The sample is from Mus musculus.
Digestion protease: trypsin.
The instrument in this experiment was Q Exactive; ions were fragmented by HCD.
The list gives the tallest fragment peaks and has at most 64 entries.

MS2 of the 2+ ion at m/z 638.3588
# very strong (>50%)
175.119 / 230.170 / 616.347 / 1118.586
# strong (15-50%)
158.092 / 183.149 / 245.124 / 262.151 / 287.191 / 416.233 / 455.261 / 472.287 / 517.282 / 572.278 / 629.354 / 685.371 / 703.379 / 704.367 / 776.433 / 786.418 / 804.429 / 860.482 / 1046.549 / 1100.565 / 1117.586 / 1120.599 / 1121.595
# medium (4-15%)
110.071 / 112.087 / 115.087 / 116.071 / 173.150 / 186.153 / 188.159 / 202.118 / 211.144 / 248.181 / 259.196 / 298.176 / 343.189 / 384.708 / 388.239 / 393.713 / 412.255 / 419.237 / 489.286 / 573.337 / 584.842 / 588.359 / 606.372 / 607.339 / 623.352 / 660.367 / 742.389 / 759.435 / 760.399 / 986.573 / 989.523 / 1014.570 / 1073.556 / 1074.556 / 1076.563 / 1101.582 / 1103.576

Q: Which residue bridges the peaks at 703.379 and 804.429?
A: Spacing 101.050 -> threonine (T), residue mass 101.048.

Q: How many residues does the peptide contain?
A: 10 residues long.

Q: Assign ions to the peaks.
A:
- y1, 175.119
- b4, 616.347
- intact tag, 230.170
- b6, 804.429
- b5, 703.379
- b3, 517.282
- b6-H2O, 786.418
- y4-NH3, 455.261
- parent-H2O++, 629.354
- b2, 416.233
- y2-NH3, 245.124
- y8, 860.482
- y4, 472.287
- b5-H2O, 685.371
- internal PL-CO, 183.149
- y2, 262.151
- y1-NH3, 158.092
- b1, 287.191
- a6, 776.433
- internal PL, 211.144
- immonium R-NH3, 112.087
- y6, 660.367
- y7, 759.435
- a2, 388.239
- b8, 1014.570
- internal PLS, 298.176
- a4, 588.359
- y9, 989.523
- y5, 573.337
- a1, 259.196
- a3, 489.286
- a8, 986.573

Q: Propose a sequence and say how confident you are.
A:
1. [TMT6plex]-GETVSTPLSR | 0.99

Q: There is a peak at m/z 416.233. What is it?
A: Assignment for m/z 416.233: b2, i.e. the first 2 residues (GE), charge 1+.